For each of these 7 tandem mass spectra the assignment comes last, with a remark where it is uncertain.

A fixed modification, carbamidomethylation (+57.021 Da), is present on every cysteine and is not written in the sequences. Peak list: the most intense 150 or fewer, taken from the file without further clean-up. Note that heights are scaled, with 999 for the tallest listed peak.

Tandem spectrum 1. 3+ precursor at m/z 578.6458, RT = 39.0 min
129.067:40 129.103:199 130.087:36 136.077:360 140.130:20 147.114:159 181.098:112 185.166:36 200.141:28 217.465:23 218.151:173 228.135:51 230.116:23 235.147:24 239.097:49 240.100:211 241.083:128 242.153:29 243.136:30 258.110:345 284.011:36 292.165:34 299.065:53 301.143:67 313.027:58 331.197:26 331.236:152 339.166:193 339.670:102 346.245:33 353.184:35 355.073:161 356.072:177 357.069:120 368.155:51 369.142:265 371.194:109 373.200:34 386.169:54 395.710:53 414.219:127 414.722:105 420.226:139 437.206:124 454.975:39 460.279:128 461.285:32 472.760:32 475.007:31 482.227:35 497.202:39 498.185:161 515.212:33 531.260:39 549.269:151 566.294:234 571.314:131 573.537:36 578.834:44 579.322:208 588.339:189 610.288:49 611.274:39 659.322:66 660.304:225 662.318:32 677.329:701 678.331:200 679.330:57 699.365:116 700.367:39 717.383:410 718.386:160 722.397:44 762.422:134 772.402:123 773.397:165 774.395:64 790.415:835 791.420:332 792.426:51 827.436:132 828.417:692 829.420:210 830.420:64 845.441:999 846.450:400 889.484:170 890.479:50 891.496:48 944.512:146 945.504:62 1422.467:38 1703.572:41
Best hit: KYQEQLVQEQELAK (99%)
Mass error: +9.2 ppm; Cleavages seen: 12 of 13; Protein match: Condensin-2 complex subunit D3 (NCAPD3, P42695)
Identified fragments:
ion	m/z
y1-H2O	129.10
y1-NH3	130.09
immonium Y	136.08
y1	147.11
y2-H2O	200.14
y2	218.15
int(VQ)	228.14
int(QE-CO)	230.12
int(QE-H2O)	240.10
int(QL)	242.15
int(EL)	243.14
int(QE)	258.11
b2	292.17
y3	331.24
b5++	339.17
b5++ 13C	339.67
int(EQL-H2O)	353.18
int(EQL)	371.19
int(QEQ)	386.17
b6++	395.71
y7-H2O++	414.22
y7-H2O++ 13C	414.72
b3	420.23
y4	460.28
y4 13C	461.29
y8++	472.76
int(QEQE)	515.21
b4-H2O	531.26
b4	549.27
y5-NH3	571.31
y5	588.34
b5-H2O	659.32
b5-NH3	660.30
b5	677.33
b5 13C	678.33
b5 13C2	679.33
y6-H2O	699.37
y6-H2O 13C	700.37
y6	717.38
y6 13C	718.39
a6	762.42
b6-H2O	772.40
b6	790.42
b6 13C	791.42
b6 13C2	792.43
y7-H2O	827.44
y7-NH3	828.42
y7-NH3 13C	829.42
y7-NH3 13C2	830.42
y7	845.44
y7 13C	846.45
b7	889.48
y8	944.51

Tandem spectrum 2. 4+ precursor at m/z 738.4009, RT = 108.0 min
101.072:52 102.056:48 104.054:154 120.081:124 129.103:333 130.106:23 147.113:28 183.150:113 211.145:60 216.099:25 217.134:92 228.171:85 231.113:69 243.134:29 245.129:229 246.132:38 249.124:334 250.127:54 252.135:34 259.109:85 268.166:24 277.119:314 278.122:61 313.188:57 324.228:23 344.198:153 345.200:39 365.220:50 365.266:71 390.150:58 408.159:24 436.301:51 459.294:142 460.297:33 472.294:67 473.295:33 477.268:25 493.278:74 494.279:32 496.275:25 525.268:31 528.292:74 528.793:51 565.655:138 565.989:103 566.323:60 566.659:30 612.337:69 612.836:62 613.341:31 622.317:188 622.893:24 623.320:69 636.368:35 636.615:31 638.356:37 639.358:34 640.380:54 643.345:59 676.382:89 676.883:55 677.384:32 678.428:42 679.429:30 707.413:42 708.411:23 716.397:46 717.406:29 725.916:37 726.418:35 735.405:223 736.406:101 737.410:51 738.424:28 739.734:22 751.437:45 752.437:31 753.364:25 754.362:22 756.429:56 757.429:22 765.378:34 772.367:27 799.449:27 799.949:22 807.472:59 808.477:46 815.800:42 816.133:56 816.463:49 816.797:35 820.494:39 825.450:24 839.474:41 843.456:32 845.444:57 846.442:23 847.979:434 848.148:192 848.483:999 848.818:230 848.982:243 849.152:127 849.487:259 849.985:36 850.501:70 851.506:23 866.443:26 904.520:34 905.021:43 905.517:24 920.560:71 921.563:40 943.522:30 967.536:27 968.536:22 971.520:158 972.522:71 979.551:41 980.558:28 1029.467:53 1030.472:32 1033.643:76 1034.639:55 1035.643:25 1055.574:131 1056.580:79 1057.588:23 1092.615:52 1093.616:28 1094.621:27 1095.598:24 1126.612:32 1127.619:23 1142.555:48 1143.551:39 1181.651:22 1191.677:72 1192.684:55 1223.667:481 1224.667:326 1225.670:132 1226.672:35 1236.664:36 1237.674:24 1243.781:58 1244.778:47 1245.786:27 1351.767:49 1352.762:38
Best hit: EFMPPGLQELIPFVKPAPIEQEPSKK isolated at M+1 (90%)
Cleavages seen: 17 of 25; Protein match: Serine--tRNA ligase, cytoplasmic (SARS1, P49591)
Identified fragments:
ion	m/z
immonium Q	101.07
a1	102.06
immonium M	104.05
immonium F	120.08
y1-H2O	129.10
y1-H2O 13C	130.11
y1	147.11
int(IP-CO)	183.15
int(IP)	211.15
int(PF-CO)	217.13
int(VK)	228.17
int(EL)	243.13
int(PF)	245.13
int(PF) 13C	246.13
a2	249.12
a2 13C	250.13
int(PPG)	252.14
b2-H2O	259.11
int(PGL)	268.17
b2	277.12
b2 13C	278.12
int(PSK)	313.19
int(LIP)	324.23
int(PFV)	344.20
int(PFV) 13C	345.20
int(PPGL)	365.22
b3-H2O	390.15
b3	408.16
y4	459.29
y4 13C	460.30
int(PFVK)	472.29
int(PFVK) 13C	473.30
int(PPGLQ)	493.28
int(PPGLQ) 13C	494.28
int(PGLQE)	525.27
y9++	528.29
y9++ 13C	528.79
y15+++	565.66
y15+++ 13C	565.99
y15+++ 13C2	566.32
y15+++ 13C3	566.66
y11++	612.34
y11++ 13C	612.84
y11++ 13C2	613.34
int(PPGLQE)	622.32
int(PPGLQE) 13C	623.32
y23++++	636.37
y23++++ 13C	636.62
int(PGLQEL)	638.36
int(PGLQEL) 13C	639.36
int(PFVKPA)	640.38
y12++	676.38
y12++ 13C	676.88
y12++ 13C2	677.38
y6	716.40
y6 13C	717.41
y13++	725.92
y13++ 13C	726.42
b7	772.37
y14++	799.45
y14++ 13C	799.95
y22+++	815.80
y22+++ 13C	816.13
y22+++ 13C2	816.46
y22+++ 13C3	816.80
y15-NH3++	839.47
y7	845.44
y7 13C	846.44
y15++	847.98
y23+++	848.15
y23+++ 13C	848.48
y23+++ 13C2	848.82
y23+++ 13C3	849.15
y16++	904.52
y16++ 13C	905.02
y16++ 13C2	905.52
b9	1029.47
b9 13C	1030.47
y9	1055.57
y9 13C	1056.58
y9 13C2	1057.59
y10	1126.61
y10 13C	1127.62
b10	1142.56
b10 13C	1143.55
y11	1223.67
y11 13C	1224.67
y11 13C2	1225.67
y11 13C3	1226.67
y12	1351.77
y12 13C	1352.76

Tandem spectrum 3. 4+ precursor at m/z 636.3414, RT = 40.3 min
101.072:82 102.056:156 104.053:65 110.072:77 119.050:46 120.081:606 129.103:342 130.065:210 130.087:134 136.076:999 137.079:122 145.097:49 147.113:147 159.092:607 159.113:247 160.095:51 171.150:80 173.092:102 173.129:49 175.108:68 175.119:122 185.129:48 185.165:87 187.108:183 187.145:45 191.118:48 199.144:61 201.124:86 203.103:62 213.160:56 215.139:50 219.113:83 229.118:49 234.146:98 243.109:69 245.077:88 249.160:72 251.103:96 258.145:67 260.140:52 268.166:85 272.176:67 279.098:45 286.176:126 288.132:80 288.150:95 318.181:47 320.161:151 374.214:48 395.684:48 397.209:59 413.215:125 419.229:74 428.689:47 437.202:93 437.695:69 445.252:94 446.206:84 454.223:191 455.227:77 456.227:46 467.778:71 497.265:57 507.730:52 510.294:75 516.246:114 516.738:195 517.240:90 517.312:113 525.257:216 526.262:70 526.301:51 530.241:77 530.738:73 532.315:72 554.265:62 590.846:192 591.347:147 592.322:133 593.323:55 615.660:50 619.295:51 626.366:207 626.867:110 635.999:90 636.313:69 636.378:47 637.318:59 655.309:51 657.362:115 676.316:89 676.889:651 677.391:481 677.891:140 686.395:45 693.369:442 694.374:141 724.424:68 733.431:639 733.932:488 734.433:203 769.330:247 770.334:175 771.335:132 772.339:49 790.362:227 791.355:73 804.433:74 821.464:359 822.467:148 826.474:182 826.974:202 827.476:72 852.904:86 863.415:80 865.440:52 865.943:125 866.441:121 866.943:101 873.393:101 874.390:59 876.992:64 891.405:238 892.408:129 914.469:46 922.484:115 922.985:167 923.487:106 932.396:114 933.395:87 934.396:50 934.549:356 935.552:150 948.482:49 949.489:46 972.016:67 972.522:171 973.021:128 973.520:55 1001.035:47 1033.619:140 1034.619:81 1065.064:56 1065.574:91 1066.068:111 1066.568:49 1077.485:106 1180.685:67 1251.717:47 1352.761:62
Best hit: YGRNQGNTWLTAFVLKTFAQAR (99%)
Mass error: +4.9 ppm; Cleavages seen: 16 of 21
Identified fragments:
ion	m/z
immonium Q	101.07
immonium F	120.08
immonium Y	136.08
immonium Y 13C	137.08
int(TA-CO)	145.10
immonium W	159.09
immonium W 13C	160.10
int(TA)	173.09
y1	175.12
int(VL-CO)	185.17
int(LT-CO)	187.15
int(AF-CO)	191.12
int(VL)	213.16
int(LT)	215.14
int(AF)	219.11
int(NQ)	243.11
int(TW-CO)	260.14
int(LTA-H2O)	268.17
int(LTA)	286.18
int(TW)	288.13
y5-NH3++	288.15
int(AFV)	318.18
int(TAF)	320.16
y3	374.21
b7++	395.68
int(TAFV)	419.23
b8-H2O++	437.20
b8-NH3++	437.70
y4	445.25
b8++	446.21
y8++	467.78
y9++	517.31
b9-H2O++	530.24
b9-H2O++ 13C	530.74
y10++	590.85
y10++ 13C	591.35
y5	592.32
y5 13C	593.32
b5	619.30
y11++	626.37
y11++ 13C	626.87
b6	676.32
y12++	676.89
y12++ 13C	677.39
y12++ 13C2	677.89
y6	693.37
y6 13C	694.37
y13-H2O++	724.42
y13++	733.43
y13++ 13C	733.93
y13++ 13C2	734.43
b7	790.36
y7-NH3	804.43
y7	821.46
y7 13C	822.47
y14++	826.47
y14++ 13C	826.97
y14++ 13C2	827.48
a8	863.42
b8-H2O	873.39
b8-H2O 13C	874.39
y15++	876.99
b8	891.41
b8 13C	892.41
y8	934.55
y8 13C	935.55
y9	1033.62
y9 13C	1034.62
b9	1077.49
y10	1180.69
y11	1251.72
y12	1352.76

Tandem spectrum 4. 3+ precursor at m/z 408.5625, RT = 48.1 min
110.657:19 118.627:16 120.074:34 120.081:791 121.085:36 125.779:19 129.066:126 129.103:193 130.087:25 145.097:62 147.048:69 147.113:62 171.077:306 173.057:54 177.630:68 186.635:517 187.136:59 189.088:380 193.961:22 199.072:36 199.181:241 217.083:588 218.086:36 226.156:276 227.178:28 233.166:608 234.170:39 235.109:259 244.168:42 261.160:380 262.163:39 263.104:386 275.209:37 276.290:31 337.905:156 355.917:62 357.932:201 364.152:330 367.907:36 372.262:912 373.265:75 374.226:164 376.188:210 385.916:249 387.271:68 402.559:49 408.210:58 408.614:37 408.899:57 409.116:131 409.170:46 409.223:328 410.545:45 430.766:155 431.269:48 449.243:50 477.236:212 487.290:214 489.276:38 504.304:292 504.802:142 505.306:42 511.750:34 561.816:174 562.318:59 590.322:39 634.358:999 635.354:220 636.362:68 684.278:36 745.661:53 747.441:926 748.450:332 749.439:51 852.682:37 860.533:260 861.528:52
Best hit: TDFLIFDPKK (99%)
Mass error: +4.8 ppm; Cleavages seen: 9 of 9; Protein match: Heparanase (HPSE, Q9Y251)
Identified fragments:
ion	m/z
immonium F	120.08
immonium F 13C	121.09
y1-H2O	129.10
y1-NH3	130.09
y1	147.11
y3++	186.64
y3++ 13C	187.14
a2	189.09
b2-H2O	199.07
int(LI-CO)	199.18
b2	217.08
b2 13C	218.09
int(PK)	226.16
int(LI)	227.18
int(FL-CO)	233.17
int(FL-CO) 13C	234.17
int(DF-CO)	235.11
int(FL)	261.16
int(FL) 13C	262.16
int(DF)	263.10
y2	275.21
b3	364.15
y3	372.26
y3 13C	373.27
y6++	374.23
int(DFL)	376.19
precursor-H2O+++	402.56
y7++	430.77
y7++ 13C	431.27
a4	449.24
b4	477.24
y4	487.29
int(DFLI)	489.28
y8++	504.30
y8++ 13C	504.80
y8++ 13C2	505.31
y9++	561.82
y9++ 13C	562.32
b5	590.32
y5	634.36
y6	747.44
y6 13C	748.45
y7	860.53

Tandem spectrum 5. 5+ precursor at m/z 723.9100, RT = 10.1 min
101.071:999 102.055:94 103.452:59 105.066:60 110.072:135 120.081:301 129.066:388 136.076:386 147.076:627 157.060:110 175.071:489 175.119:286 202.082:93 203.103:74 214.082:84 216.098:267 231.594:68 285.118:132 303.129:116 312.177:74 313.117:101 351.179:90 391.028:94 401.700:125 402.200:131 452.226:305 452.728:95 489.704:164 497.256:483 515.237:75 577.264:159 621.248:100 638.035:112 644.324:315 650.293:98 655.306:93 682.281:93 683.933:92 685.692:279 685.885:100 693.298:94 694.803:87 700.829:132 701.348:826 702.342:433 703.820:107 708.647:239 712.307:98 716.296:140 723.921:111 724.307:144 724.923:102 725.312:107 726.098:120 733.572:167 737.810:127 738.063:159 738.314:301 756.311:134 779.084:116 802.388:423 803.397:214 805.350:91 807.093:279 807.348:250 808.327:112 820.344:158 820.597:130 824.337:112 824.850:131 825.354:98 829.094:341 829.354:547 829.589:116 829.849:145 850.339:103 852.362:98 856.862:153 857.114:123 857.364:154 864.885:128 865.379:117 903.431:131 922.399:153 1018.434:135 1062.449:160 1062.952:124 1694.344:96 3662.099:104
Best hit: SSQSNYGQHGSGSSQSSGYGQHGSSSGQTTGFGQHR isolated at M+1 (40%); or SSQSN[Deamidated]YGQHGSGSSQSSGYGQHGSSSGQTTGFGQHR (20%); or SSQSNYGQ[Deamidated]HGSGSSQSSGYGQHGSSSGQTTGFGQHR (15%); or SSQSNYGQHGSGSSQ[Deamidated]SSGYGQHGSSSGQTTGFGQHR (15%)
Protein match: Filaggrin-2 (FLG2, Q5D862)
Identified fragments (top candidate):
ion	m/z
immonium Q	101.07
immonium H	110.07
immonium F	120.08
immonium Y	136.08
a2	147.08
b2-H2O	157.06
b2	175.07
y1	175.12
int(SN)	202.08
int(TT)	203.10
int(SQ)	216.10
b3-H2O	285.12
b3	303.13
y2	312.18
y6++	351.18
y7++	401.70
y7++ 13C	402.20
y8++	452.23
y8++ 13C	452.73
y4	497.26
y15+++	515.24
y5	644.32
y19+++	650.29
y6	701.35
y14++	703.82
b15-H2O++	737.81
b15-H2O++ 13C	738.31
y7	802.39
y7 13C	803.40
y17++	864.89
y8	903.43
y20++	1018.43

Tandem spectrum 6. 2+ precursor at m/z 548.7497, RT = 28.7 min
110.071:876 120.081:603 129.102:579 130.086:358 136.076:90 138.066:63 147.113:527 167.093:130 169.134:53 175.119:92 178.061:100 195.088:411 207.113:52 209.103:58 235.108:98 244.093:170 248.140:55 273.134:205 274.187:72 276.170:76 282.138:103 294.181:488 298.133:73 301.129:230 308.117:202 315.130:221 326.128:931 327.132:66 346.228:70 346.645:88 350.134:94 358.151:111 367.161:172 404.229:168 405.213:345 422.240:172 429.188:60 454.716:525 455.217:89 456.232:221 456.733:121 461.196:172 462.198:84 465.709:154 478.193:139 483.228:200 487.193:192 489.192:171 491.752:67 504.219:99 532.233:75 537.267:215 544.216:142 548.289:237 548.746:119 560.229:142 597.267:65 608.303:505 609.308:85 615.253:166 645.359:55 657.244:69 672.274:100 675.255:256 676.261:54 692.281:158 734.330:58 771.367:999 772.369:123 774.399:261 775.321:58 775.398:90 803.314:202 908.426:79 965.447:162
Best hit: MGHYADQFK (99%)
Mass error: +3.7 ppm; Cleavages seen: 8 of 8; Protein match: Pancreatic lipase-related protein 2 (PNLIPRP2, P54317)
Identified fragments:
ion	m/z
immonium H	110.07
immonium F	120.08
y1-H2O	129.10
y1-NH3	130.09
immonium Y	136.08
y1	147.11
int(GH-CO)	167.09
int(GH)	195.09
int(YA-CO)	207.11
int(YA)	235.11
int(DQ)	244.09
int(HY-CO)	273.13
y2-H2O	276.17
y2	294.18
a3	298.13
int(HY)	301.13
b3-H2O	308.12
int(ADQ)	315.13
b3	326.13
b3 13C	327.13
int(YAD)	350.13
int(GHY)	358.15
y3-H2O	404.23
y3-NH3	405.21
y3	422.24
int(GHYA)	429.19
y7++	454.72
y7++ 13C	455.22
a4	461.20
int(ADQF)	462.20
int(YADQ)	478.19
y8++	483.23
int(HYAD)	487.19
b4	489.19
a5	532.23
y4	537.27
precursor++	548.75
b5	560.23
y5	608.30
y5 13C	609.31
b6-H2O	657.24
b6	675.26
b6 13C	676.26
y6	771.37
y6 13C	772.37
a7	775.32
b7	803.31
y7	908.43
y8	965.45

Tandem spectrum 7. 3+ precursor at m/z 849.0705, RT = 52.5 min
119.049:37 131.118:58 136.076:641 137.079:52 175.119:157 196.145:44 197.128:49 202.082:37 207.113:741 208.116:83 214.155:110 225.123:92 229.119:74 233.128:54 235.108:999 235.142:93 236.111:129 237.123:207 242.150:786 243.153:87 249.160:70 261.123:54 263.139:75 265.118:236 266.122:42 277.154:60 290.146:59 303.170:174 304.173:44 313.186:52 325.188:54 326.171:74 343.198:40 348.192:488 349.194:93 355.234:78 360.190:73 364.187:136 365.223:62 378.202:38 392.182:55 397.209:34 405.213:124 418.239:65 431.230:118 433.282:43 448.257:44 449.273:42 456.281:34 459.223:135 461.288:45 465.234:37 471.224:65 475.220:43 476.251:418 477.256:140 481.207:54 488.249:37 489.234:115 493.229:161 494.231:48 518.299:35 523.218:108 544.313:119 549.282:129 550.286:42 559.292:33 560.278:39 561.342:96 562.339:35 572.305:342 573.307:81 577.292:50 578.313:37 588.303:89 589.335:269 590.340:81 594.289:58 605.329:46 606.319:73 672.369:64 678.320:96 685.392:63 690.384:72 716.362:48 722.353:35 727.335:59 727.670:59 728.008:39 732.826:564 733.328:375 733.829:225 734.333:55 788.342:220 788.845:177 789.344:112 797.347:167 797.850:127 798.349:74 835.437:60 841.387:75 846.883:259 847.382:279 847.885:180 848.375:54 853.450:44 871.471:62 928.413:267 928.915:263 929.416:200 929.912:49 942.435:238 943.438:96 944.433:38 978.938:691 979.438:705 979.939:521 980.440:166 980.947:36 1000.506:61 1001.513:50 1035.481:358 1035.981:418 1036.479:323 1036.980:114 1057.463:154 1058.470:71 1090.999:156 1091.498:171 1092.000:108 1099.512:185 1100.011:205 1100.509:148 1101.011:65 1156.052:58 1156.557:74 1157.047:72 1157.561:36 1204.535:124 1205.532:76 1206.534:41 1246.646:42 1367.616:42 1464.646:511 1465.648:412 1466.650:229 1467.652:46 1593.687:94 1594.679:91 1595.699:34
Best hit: AYIQITYVEPYFDTYEMKDR (99%)
Mass error: +0.5 ppm; Cleavages seen: 17 of 19; Protein match: Dedicator of cytokinesis protein 7 (DOCK7, Q96N67)
Identified fragments:
ion	m/z
immonium Y	136.08
immonium Y 13C	137.08
y1	175.12
a2	207.11
a2 13C	208.12
int(IQ-CO)	214.16
int(VE)	229.12
int(PY-CO)	233.13
b2	235.11
int(YV-CO)	235.14
b2 13C	236.11
int(TY-CO)	237.12
int(IQ)	242.15
int(IQ) 13C	243.15
int(YI-CO)	249.16
int(PY)	261.12
int(YV)	263.14
int(TY)	265.12
int(TY) 13C	266.12
int(YI)	277.15
y2	290.15
int(QIT-H2O)	325.19
int(VEP)	326.17
int(QIT)	343.20
b3	348.19
b3 13C	349.19
int(IQI)	355.23
int(ITY-H2O)	360.19
int(TYV)	364.19
int(ITY)	378.20
int(YVE)	392.18
int(YIQ)	405.21
y3	418.24
a4	448.26
int(IQIT)	456.28
b4-NH3	459.22
b4	476.25
b4 13C	477.26
int(YVEP)	489.23
int(TYVE)	493.23
int(TYVE) 13C	494.23
int(YIQI)	518.30
int(PYFD)	523.22
y4	549.28
y4 13C	550.29
a5	561.34
b5-NH3	572.31
b5-NH3 13C	573.31
b5	589.34
b5 13C	590.34
b6-H2O	672.37
y5	678.32
b6	690.38
y11++	732.83
y11++ 13C	733.33
y11++ 13C2	733.83
y11++ 13C3	734.33
y12-H2O++	788.34
y12-H2O++ 13C	788.85
y12-H2O++ 13C2	789.34
y12++	797.35
y12++ 13C	797.85
y12++ 13C2	798.35
b7-H2O	835.44
y6	841.39
y13++	846.88
y13++ 13C	847.38
y13++ 13C2	847.89
b7	853.45
y14++	928.41
y14++ 13C	928.92
y14++ 13C2	929.42
y14++ 13C3	929.91
y7	942.44
y7 13C	943.44
y7 13C2	944.43
y15++	978.94
y15++ 13C	979.44
y15++ 13C2	979.94
y15++ 13C3	980.44
y16++	1035.48
y16++ 13C	1035.98
y16++ 13C2	1036.48
y16++ 13C3	1036.98
y8	1057.46
y8 13C	1058.47
y17-NH3++	1091.00
y17-NH3++ 13C	1091.50
y17-NH3++ 13C2	1092.00
y17++	1099.51
y17++ 13C	1100.01
y17++ 13C2	1100.51
y17++ 13C3	1101.01
y18++	1156.05
y18++ 13C	1156.56
y9	1204.54
y9 13C	1205.53
y9 13C2	1206.53
y11	1464.65
y11 13C	1465.65
y11 13C2	1466.65
y11 13C3	1467.65
y12	1593.69
y12 13C	1594.68

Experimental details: The origin of the sample is Homo sapiens. Protease for the digest: trypsin. Fragmentation mode: HCD.